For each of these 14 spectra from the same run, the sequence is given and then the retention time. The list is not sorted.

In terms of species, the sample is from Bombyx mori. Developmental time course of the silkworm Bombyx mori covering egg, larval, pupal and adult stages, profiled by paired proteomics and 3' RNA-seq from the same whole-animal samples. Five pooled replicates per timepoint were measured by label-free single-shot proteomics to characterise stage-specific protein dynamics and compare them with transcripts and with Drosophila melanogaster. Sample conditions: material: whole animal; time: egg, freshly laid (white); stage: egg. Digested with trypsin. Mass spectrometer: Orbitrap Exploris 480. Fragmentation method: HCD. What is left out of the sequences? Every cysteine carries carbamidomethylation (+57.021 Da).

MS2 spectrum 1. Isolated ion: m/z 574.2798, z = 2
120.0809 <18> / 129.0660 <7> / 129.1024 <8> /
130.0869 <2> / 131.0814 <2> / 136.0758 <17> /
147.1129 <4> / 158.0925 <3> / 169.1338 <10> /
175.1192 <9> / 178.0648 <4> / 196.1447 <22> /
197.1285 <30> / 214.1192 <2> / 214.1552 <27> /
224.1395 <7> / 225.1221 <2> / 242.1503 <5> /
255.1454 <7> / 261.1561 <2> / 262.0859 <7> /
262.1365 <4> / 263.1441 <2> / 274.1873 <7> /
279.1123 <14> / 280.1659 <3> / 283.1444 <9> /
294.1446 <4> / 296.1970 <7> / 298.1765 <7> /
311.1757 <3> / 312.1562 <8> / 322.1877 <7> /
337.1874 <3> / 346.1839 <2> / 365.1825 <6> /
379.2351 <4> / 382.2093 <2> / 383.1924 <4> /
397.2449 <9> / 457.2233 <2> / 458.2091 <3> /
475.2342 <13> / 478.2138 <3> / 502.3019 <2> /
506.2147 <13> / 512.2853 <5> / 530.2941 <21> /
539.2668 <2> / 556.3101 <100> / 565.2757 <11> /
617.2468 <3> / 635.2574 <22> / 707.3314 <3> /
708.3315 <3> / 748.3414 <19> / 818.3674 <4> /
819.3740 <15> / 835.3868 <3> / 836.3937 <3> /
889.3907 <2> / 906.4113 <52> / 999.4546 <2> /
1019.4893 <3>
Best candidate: QISALECNGR (very high)
Peak assignments: 175.1192 y1; 346.1839 y3; 506.2147 y4; 635.2574 y5; 748.3414 y6; 819.3740 y7; 906.4113 y8; 1019.4893 y9; 242.1503 b2; 158.0925 y1-NH3; 617.2468 y5-H2O; 889.3907 y8-NH3; 224.1395 b2-H2O; 225.1221 b2-NH3; 311.1757 b3-H2O; 312.1562 b3-NH3; 382.2093 b4-H2O; 383.1924 b4-NH3; 214.1552 a2; 565.2757 precursor-H2O++
Recorded at 42.4 min

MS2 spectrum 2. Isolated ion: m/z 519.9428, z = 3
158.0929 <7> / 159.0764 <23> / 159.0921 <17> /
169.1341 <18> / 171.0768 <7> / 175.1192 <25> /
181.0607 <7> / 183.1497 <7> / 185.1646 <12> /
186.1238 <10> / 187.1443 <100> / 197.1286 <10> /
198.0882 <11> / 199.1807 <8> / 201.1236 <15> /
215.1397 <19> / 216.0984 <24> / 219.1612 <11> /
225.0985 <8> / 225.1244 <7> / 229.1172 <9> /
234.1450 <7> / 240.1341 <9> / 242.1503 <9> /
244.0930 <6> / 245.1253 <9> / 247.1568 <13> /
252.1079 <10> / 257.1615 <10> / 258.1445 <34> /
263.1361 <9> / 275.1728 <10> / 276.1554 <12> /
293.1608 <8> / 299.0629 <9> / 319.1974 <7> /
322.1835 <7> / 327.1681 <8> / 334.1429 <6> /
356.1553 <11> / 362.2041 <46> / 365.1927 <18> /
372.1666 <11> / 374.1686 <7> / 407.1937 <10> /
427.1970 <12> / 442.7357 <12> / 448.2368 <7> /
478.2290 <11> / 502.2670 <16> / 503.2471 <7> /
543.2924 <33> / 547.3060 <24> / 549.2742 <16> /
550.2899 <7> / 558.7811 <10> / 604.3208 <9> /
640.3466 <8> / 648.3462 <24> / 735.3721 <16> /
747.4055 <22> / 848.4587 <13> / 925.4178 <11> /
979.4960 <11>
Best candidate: TLINHMLSVAAMEK (very high)
Peak assignments: 276.1554 y2; 407.1937 y3; 478.2290 y4; 549.2742 y5; 648.3462 y6; 735.3721 y7; 848.4587 y8; 979.4960 y9; 558.7811 y10++; 215.1397 b2; 258.1445 y2-H2O; 197.1286 b2-H2O; 187.1443 a2; 242.1503 internal VAA; 365.1927 internal INH
Recorded at 89.7 min

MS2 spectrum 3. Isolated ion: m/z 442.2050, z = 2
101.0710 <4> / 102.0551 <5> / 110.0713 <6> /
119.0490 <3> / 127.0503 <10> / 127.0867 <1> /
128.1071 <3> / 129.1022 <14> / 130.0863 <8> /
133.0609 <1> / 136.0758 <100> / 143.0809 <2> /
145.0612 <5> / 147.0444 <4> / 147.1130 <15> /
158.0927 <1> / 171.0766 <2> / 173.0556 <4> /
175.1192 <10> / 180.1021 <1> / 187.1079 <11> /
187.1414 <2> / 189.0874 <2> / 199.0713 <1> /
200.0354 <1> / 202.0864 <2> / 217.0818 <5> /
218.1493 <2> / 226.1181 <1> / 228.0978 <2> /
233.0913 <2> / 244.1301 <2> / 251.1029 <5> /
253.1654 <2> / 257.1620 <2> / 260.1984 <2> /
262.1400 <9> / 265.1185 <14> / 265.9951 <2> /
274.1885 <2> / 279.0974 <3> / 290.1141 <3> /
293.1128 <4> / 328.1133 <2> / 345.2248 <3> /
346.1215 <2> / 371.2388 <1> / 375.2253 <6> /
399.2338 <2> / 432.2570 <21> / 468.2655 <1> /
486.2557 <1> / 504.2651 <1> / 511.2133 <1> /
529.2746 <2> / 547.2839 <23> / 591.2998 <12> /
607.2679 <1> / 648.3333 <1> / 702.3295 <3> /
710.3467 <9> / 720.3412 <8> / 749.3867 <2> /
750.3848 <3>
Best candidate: YESELDK (very high)
Peak assignments: 147.1130 y1; 262.1400 y2; 375.2253 y3; 504.2651 y4; 591.2998 y5; 720.3412 y6; 293.1128 b2; 129.1022 y1-H2O; 130.0863 y1-NH3; 244.1301 y2-H2O; 486.2557 y4-H2O; 702.3295 y6-H2O; 265.1185 a2; 189.0874 internal ES-CO; 199.0713 internal ES-H2O; 217.0818 internal ES; 102.0551 imm(E); 136.0758 imm(Y)
Recorded at 29.3 min

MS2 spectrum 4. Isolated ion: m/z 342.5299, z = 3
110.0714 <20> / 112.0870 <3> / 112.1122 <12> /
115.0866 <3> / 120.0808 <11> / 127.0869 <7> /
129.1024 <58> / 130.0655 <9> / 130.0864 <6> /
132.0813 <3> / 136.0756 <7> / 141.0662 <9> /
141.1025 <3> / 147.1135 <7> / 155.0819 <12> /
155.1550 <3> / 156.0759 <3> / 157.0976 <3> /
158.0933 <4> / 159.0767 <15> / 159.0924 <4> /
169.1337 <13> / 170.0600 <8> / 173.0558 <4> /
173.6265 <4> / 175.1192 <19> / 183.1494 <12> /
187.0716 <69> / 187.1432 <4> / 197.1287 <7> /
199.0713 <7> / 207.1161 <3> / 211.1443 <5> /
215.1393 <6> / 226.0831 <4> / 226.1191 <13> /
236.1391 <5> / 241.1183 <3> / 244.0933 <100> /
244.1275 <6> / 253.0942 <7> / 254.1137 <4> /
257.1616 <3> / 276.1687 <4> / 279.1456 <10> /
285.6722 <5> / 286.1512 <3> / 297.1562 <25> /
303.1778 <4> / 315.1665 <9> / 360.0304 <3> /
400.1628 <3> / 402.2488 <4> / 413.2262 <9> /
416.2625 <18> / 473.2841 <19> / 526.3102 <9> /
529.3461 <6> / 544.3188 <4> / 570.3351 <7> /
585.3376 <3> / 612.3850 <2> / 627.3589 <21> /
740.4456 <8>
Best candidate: VGEITLHTR (very high)
Peak assignments: 175.1192 y1; 276.1687 y2; 413.2262 y3; 207.1161 y3++; 526.3102 y4; 627.3589 y5; 740.4456 y6; 157.0976 b2; 158.0933 y1-NH3; 129.1024 a2; 110.0714 imm(H); 112.0870 imm(R-NH3)
Recorded at 44.5 min

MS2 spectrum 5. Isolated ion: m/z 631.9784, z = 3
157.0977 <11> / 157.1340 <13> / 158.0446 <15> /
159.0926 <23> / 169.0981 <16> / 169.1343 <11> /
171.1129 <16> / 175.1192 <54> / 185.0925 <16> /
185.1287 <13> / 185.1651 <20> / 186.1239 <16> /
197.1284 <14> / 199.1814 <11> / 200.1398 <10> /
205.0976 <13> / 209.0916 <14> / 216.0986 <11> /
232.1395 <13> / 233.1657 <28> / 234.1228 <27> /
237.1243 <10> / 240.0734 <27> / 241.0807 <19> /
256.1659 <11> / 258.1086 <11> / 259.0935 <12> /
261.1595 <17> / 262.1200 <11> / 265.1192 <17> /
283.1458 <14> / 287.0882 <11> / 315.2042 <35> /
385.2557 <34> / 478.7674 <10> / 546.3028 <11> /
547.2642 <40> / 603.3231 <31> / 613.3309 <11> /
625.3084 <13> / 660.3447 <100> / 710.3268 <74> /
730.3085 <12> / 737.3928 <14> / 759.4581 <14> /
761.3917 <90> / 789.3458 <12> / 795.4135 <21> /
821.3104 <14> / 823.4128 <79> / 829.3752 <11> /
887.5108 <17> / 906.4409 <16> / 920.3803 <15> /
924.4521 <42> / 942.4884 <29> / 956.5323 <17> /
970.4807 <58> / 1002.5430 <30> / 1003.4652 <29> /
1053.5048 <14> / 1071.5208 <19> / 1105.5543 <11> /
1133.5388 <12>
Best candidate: QRFDYIFYTGGTNVGR (very high)
Peak assignments: 175.1192 y1; 232.1395 y2; 546.3028 y5; 603.3231 y6; 660.3447 y7; 761.3917 y8; 924.4521 y9; 1071.5208 y10; 547.2642 b4; 710.3268 b5; 823.4128 b6; 970.4807 b7; 1133.5388 b8; 906.4409 y9-H2O; 1053.5048 y10-H2O; 795.4135 a6; 942.4884 a7; 1105.5543 a8; 157.0977 internal VG; 216.0986 internal TN; 233.1657 internal IF-CO; 237.1243 internal YT-CO; 261.1595 internal IF; 265.1192 internal YT
Apparently also in the isolation window: NFDQQFVPLR, 2+, precursor 632.32. Ions: 262.1200 b2; 385.2557 y3; 759.4581 y6; 887.5108 y7; 1002.5430 y8
Recorded at 85.8 min

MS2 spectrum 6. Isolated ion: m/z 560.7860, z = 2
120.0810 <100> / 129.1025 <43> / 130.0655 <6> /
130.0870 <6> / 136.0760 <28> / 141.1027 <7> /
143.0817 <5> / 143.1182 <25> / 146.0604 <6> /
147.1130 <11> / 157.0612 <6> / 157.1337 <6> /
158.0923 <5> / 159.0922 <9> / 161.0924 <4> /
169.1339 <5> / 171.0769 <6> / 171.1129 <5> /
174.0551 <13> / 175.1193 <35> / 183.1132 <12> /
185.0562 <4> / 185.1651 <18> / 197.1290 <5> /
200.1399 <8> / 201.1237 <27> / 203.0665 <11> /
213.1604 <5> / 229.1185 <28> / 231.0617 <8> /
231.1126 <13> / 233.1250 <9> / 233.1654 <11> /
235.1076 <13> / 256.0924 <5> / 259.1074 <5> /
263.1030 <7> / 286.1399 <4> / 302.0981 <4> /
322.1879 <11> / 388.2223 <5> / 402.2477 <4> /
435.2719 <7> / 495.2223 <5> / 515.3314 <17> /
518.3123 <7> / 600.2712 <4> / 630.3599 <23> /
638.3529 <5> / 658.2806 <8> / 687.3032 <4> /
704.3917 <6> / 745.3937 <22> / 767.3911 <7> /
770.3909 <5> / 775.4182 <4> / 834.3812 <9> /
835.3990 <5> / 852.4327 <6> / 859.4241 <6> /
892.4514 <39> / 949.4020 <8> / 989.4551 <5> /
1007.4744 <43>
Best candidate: IDFDDLNLR (very high)
Peak assignments: 175.1193 y1; 402.2477 y3; 515.3314 y4; 630.3599 y5; 745.3937 y6; 892.4514 y7; 1007.4744 y8; 229.1185 b2; 158.0923 y1-NH3; 201.1237 a2; 203.0665 internal DD-CO; 231.0617 internal DD; 235.1076 internal DF-CO; 263.1030 internal DF; 120.0810 imm(F)
Recorded at 92.2 min

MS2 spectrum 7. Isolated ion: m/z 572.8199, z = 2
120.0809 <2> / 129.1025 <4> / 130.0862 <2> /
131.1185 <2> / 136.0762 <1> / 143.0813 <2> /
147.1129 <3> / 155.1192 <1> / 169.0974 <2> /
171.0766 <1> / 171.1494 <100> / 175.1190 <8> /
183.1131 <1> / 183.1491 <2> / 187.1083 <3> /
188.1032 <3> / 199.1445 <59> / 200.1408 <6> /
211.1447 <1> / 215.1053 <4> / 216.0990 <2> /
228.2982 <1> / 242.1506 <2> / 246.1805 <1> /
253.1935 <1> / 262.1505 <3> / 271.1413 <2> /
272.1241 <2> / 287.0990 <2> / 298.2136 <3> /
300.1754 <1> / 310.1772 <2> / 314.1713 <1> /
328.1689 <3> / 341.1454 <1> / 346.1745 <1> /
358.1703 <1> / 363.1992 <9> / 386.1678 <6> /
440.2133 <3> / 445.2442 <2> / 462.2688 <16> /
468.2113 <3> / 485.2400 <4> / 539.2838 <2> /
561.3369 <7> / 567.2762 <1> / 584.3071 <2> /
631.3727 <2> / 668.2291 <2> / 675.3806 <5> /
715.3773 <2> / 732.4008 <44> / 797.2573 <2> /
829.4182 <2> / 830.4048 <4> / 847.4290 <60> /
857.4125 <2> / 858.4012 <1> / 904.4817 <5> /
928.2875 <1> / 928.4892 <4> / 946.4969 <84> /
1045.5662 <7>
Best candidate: VVVDGNVVTSR (very high)
Peak assignments: 175.1190 y1; 262.1505 y2; 363.1992 y3; 462.2688 y4; 561.3369 y5; 675.3806 y6; 732.4008 y7; 847.4290 y8; 946.4969 y9; 1045.5662 y10; 199.1445 b2; 298.2136 b3; 584.3071 b6; 346.1745 y3-NH3; 445.2442 y4-NH3; 715.3773 y7-NH3; 829.4182 y8-H2O; 830.4048 y8-NH3; 928.4892 y9-H2O; 567.2762 b6-NH3; 171.1494 a2; 187.1083 internal VD-CO; 215.1053 internal VD; 271.1413 internal GNV; 272.1241 internal VDG; 287.0990 internal DGN; 314.1713 internal VVD; 386.1678 internal VDGN
Recorded at 51.2 min

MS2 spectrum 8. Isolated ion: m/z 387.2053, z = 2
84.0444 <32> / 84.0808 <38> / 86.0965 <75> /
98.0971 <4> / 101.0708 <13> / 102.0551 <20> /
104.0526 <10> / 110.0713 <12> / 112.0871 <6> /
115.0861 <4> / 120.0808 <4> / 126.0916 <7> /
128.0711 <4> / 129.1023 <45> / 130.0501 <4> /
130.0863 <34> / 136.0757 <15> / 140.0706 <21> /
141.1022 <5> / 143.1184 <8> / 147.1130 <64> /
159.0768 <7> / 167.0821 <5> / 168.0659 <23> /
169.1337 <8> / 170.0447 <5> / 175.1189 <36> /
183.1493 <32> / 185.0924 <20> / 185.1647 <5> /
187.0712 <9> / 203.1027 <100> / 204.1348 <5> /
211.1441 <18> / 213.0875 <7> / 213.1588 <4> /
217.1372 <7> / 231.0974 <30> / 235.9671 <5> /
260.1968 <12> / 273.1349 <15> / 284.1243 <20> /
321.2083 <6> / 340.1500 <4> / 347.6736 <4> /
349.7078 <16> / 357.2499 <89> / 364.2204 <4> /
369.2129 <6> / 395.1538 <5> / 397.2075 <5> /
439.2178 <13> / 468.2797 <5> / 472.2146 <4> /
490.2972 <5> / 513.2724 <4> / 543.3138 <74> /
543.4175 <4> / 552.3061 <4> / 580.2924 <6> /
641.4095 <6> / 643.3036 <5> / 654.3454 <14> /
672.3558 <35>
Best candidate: TEGEPIK (very high)
Peak assignments: 147.1130 y1; 260.1968 y2; 357.2499 y3; 543.3138 y5; 672.3558 y6; 231.0974 b2; 129.1023 y1-H2O; 130.0863 y1-NH3; 468.2797 y4-H2O; 654.3454 y6-H2O; 213.0875 b2-H2O; 203.1027 a2; 159.0768 internal EG-CO; 183.1493 internal PI-CO; 187.0712 internal EG; 211.1441 internal PI; 284.1243 internal GEP; 397.2075 internal GEPI; 84.0444 imm(E-H2O); 84.0808 imm(K-NH3); 86.0965 imm(L/I); 102.0551 imm(E)
Recorded at 24.6 min

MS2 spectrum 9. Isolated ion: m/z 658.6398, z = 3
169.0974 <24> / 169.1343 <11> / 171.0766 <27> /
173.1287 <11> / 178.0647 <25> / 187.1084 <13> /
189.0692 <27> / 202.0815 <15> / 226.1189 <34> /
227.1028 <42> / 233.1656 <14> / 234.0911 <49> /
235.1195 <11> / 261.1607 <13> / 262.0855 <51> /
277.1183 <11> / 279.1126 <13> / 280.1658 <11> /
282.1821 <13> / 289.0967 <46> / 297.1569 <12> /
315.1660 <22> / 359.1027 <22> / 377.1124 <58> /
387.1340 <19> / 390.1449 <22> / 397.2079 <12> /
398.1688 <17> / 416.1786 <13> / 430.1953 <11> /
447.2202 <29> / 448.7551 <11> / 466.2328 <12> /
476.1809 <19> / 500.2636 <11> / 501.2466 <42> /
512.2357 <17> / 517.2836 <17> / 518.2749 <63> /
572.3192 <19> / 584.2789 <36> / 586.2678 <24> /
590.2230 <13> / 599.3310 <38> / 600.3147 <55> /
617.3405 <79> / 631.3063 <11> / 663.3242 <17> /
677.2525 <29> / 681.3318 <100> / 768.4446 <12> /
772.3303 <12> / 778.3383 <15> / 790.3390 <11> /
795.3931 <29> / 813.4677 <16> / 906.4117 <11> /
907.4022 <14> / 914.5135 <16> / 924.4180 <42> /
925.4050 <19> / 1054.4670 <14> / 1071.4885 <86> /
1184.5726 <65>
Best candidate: CTDVNSIIFENPHNGEK (very high)
Peak assignments: 447.2202 y4; 584.2789 y5; 681.3318 y6; 924.4180 y8; 1071.4885 y9; 1184.5726 y10; 262.0855 b2; 377.1124 b3; 476.1809 b4; 590.2230 b5; 677.2525 b6; 790.3390 b7; 315.1660 y3-H2O; 430.1953 y4-NH3; 663.3242 y6-H2O; 906.4117 y8-H2O; 1054.4670 y9-NH3; 359.1027 b3-H2O; 772.3303 b7-H2O; 234.0911 a2; 202.0815 internal NS; 233.1656 internal IF-CO; 235.1195 internal PH; 261.1607 internal IF; 277.1183 internal FE; 416.1786 internal DVNS
Recorded at 70.3 min

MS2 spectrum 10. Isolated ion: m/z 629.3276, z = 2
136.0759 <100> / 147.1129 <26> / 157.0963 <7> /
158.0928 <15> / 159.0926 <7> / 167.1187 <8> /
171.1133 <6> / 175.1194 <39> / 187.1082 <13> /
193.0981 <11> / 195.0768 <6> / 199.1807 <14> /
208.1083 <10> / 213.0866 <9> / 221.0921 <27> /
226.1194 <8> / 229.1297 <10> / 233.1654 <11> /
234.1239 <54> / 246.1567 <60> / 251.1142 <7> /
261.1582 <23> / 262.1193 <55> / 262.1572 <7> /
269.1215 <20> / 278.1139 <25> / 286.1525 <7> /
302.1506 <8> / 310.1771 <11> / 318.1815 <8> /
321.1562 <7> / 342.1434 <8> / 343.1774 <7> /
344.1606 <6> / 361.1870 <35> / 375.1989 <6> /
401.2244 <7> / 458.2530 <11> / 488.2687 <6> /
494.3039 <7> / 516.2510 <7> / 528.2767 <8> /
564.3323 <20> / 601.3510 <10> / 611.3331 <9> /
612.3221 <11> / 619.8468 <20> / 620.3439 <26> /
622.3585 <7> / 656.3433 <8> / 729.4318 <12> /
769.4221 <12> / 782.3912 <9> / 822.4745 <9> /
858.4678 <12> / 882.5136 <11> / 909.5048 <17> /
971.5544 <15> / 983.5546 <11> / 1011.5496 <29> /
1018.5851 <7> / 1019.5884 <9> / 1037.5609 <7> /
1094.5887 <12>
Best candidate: YGGASSIQAIYK (very high)
Peak assignments: 147.1129 y1; 310.1771 y2; 494.3039 y4; 622.3585 y5; 822.4745 y7; 909.5048 y8; 1037.5609 y10; 1094.5887 y11; 221.0921 b2; 278.1139 b3; 193.0981 a2; 136.0759 imm(Y)
Recorded at 64.2 min

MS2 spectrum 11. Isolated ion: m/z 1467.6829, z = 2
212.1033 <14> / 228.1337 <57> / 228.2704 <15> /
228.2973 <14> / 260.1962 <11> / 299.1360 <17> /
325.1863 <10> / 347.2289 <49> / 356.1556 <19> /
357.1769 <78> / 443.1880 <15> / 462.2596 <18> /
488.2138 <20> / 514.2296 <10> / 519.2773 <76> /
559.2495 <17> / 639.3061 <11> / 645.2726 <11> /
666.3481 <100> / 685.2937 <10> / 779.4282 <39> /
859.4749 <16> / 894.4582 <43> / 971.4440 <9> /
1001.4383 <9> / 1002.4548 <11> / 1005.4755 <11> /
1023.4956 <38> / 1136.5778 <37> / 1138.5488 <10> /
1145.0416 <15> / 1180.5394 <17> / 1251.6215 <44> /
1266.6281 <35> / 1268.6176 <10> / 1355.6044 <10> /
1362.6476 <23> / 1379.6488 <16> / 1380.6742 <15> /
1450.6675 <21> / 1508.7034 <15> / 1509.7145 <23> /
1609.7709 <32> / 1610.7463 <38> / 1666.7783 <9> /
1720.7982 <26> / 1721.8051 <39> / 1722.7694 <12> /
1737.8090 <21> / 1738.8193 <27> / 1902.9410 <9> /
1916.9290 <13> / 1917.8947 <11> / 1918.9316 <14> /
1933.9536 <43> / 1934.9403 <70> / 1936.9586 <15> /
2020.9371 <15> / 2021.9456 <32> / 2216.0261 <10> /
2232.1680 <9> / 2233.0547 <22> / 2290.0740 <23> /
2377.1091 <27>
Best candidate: NIEMASGPNSPVQTEQDIEDIFGDSLK (very high)
Peak assignments: 260.1962 y2; 347.2289 y3; 462.2596 y4; 519.2773 y5; 666.3481 y6; 779.4282 y7; 894.4582 y8; 1023.4956 y9; 1136.5778 y10; 1251.6215 y11; 1379.6488 y12; 1508.7034 y13; 1609.7709 y14; 1737.8090 y15; 1933.9536 y17; 2020.9371 y18; 1145.0416 y21++; 228.1337 b2; 357.1769 b3; 488.2138 b4; 559.2495 b5; 1001.4383 b10; 1005.4755 y9-H2O; 1362.6476 y12-NH3; 1720.7982 y15-NH3; 1916.9290 y17-NH3; 685.2937 b7-H2O; 1180.5394 b12-NH3; 212.1033 internal PN; 299.1360 internal PNS; 325.1863 internal PVQ; 356.1556 internal SGPN; 1509.7145 y13 iso1; 1721.8051 y15-NH3 iso1; 1738.8193 y15 iso1; 2021.9456 y18 iso1
Recorded at 111.2 min

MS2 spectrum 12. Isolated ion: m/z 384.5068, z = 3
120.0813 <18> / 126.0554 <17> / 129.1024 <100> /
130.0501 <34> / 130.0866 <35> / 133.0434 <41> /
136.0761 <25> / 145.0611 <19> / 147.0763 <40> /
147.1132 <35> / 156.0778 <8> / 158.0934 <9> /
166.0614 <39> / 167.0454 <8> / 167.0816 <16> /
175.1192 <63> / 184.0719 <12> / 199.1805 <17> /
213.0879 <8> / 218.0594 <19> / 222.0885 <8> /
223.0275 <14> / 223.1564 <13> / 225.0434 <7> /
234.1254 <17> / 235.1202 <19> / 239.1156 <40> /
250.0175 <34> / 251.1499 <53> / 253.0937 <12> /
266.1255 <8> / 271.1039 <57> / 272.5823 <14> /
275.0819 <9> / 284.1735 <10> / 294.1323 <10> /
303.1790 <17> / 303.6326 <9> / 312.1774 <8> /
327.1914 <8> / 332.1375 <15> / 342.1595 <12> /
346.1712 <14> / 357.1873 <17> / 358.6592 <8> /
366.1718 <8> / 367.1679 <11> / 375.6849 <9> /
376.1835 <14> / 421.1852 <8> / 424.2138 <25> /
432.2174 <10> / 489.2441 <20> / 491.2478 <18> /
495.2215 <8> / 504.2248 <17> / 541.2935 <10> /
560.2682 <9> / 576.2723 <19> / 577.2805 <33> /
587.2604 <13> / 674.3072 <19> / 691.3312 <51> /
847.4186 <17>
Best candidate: SGCGVNCNKR (very high)
Peak assignments: 175.1192 y1; 577.2805 y4; 691.3312 y5; 346.1712 y5++; 847.4186 y7; 424.2138 y7++; 504.2248 y8++; 145.0611 b2; 158.0934 y1-NH3; 560.2682 y4-NH3; 674.3072 y5-NH3; 275.0819 internal GCG; 133.0434 imm(C(cam))
Recorded at 14.4 min

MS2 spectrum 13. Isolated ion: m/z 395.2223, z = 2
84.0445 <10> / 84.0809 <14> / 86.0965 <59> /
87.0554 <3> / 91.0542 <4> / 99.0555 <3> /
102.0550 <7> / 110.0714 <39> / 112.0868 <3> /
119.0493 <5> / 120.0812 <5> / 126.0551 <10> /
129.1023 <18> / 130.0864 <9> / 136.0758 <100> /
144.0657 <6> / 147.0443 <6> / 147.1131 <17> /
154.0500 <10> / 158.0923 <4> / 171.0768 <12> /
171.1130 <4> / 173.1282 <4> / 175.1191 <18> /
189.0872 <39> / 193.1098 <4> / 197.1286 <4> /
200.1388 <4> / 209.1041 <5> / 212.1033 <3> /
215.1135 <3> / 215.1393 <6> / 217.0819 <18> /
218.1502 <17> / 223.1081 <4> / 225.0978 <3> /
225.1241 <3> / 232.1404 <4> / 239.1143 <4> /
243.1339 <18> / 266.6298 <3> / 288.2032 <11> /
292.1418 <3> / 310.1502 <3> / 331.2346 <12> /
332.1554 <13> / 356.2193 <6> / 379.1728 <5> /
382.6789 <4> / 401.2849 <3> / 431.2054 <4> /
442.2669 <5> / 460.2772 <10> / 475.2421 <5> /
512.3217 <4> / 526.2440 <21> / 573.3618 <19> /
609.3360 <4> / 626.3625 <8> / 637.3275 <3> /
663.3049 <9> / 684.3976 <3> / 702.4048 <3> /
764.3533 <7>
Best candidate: SEIELAK (very high)
Peak assignments: 147.1131 y1; 218.1502 y2; 331.2346 y3; 460.2772 y4; 573.3618 y5; 702.4048 y6; 217.0819 b2; 129.1023 y1-H2O; 130.0864 y1-NH3; 200.1388 y2-H2O; 442.2669 y4-H2O; 684.3976 y6-H2O; 189.0872 a2; 356.2193 internal IEL; 84.0445 imm(E-H2O); 84.0809 imm(K-NH3); 86.0965 imm(L/I); 102.0550 imm(E)
Recorded at 43.4 min

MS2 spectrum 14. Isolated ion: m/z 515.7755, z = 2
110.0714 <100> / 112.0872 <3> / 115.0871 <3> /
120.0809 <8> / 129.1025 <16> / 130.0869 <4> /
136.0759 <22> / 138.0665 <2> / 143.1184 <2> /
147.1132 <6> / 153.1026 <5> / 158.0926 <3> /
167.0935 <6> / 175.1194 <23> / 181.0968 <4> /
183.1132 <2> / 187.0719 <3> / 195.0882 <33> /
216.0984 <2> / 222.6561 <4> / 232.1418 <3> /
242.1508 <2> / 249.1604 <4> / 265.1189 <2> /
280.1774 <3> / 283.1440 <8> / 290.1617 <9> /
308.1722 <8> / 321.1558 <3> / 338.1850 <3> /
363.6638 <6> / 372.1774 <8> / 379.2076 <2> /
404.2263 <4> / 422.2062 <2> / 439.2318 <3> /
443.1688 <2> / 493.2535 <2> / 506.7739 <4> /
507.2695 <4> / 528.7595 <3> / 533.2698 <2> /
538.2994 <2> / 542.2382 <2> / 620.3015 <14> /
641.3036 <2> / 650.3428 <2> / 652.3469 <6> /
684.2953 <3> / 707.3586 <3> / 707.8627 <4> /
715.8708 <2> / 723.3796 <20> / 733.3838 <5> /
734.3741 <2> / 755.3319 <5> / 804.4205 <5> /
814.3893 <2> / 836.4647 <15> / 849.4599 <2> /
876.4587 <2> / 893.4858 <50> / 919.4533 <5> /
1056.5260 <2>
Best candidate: HGIANVTYR (very high)
Peak assignments: 175.1194 y1; 338.1850 y2; 439.2318 y3; 538.2994 y4; 652.3469 y5; 723.3796 y6; 836.4647 y7; 893.4858 y8; 195.0882 b2; 308.1722 b3; 379.2076 b4; 493.2535 b5; 158.0926 y1-NH3; 321.1558 y2-NH3; 422.2062 y3-NH3; 876.4587 y8-NH3; 290.1617 b3-H2O; 167.0935 a2; 280.1774 a3; 506.7739 precursor-H2O++; 242.1508 internal GIA; 265.1189 internal TY; 110.0714 imm(H); 112.0872 imm(R-NH3); 136.0759 imm(Y)
Apparently also in the isolation window: KNTFHDAISETQR, 3+, precursor 516.26. Ions: 404.2263 y3; 533.2698 y4; 620.3015 y5; 733.3838 y6; 804.4205 y7; 814.3893 b7; 919.4533 y8
Recorded at 38.0 min